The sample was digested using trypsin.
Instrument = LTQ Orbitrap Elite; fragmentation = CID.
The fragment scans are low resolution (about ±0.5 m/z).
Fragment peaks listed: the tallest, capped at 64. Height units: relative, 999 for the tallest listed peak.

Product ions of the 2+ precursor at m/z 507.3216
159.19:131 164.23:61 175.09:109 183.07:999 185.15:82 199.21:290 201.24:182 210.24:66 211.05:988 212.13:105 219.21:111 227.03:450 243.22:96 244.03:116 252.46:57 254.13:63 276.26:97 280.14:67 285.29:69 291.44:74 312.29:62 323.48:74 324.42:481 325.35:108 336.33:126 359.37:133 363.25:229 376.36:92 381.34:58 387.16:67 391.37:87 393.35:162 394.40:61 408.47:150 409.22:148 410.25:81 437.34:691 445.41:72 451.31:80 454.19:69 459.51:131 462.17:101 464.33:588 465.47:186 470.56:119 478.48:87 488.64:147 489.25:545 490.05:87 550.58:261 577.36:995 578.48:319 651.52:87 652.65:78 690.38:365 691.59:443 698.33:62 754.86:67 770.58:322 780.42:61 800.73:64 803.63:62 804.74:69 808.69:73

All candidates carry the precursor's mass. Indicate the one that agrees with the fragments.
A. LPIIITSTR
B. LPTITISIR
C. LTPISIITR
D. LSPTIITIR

LPIIITSTR, candidate A. b and y ions matched: 12 for A, 5 for B, 3 for C and 2 for D.

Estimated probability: 0.99
Peak labels:
y1 175.09
a2 183.07
b2 211.05
y2 276.26
b3 324.42
y3 363.25
b4 437.34
y4 464.33
y4 iso1 465.47
b5 550.58
y5 577.36
y5 iso1 578.48
b6 651.52
y6 690.38
y7 803.63